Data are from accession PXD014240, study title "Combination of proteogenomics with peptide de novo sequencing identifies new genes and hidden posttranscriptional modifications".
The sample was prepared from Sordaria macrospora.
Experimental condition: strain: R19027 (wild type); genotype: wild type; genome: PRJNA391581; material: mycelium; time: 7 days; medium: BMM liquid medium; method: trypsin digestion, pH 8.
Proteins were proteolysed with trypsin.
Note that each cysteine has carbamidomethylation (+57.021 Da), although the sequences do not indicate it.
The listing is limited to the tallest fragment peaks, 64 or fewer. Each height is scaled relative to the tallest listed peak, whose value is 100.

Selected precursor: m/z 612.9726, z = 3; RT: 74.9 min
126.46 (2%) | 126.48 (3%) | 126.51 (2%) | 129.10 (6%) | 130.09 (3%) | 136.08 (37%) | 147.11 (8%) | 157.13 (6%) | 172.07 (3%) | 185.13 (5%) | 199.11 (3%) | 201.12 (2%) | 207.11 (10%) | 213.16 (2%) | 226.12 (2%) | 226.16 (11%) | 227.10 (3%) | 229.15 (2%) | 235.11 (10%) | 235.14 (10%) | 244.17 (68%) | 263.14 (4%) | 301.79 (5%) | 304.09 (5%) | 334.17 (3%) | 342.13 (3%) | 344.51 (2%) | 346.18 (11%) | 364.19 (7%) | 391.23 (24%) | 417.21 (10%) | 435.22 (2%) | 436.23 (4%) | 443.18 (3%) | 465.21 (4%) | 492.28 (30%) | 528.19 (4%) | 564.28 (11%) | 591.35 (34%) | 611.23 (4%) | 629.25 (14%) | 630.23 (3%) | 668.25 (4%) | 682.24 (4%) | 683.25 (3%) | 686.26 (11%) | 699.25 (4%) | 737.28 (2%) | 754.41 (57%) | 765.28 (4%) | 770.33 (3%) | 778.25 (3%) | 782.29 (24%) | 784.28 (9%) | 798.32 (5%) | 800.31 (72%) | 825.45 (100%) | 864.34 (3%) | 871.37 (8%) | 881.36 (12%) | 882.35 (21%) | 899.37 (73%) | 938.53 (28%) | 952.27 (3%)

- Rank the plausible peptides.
  TPEDGEGNVLAYVTFPK
Assignment confidence: 0.99
Not ruled out: none

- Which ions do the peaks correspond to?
  y1-H2O at 129.10 | y1-NH3 at 130.09 | imm Y at 136.08 | y1 at 147.11 | internal-LA-CO at 157.13 | internal-GN at 172.07 | internal-LA at 185.13 | b2 at 199.11 | internal-VT at 201.12 | internal-AY-CO at 207.11 | internal-VL at 213.16 | y2-H2O at 226.16 | internal-PE at 227.10 | internal-AY at 235.11 | internal-YV-CO at 235.14 | y2 at 244.17 | internal-YV at 263.14 | internal-AYV at 334.17 | internal-PED at 342.13 | internal-TFP at 346.18 | internal-YVT at 364.19 | y3 at 391.23 | internal-AYVT at 435.22 | b4 at 443.18 | y4 at 492.28 | y5 at 591.35 | b6-H2O at 611.23 | b6 at 629.25 | b7-H2O at 668.25 | b7 at 686.26 | y6 at 754.41 | b8-H2O at 782.29 | b8 at 800.31 | y7 at 825.45 | b9-H2O at 881.36 | b9-NH3 at 882.35 | b9 at 899.37 | y8 at 938.53

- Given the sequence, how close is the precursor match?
  theoretical_mz=612.9720; error=+1.0 ppm.

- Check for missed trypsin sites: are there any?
  No missed cleavages.

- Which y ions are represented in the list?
  y1, y2, y3, y4, y5, y6, y7 and y8.

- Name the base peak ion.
  The peak at m/z 825.45 is assigned to y7, which represents the last 7 residues (AYVTFPK), charge 1+.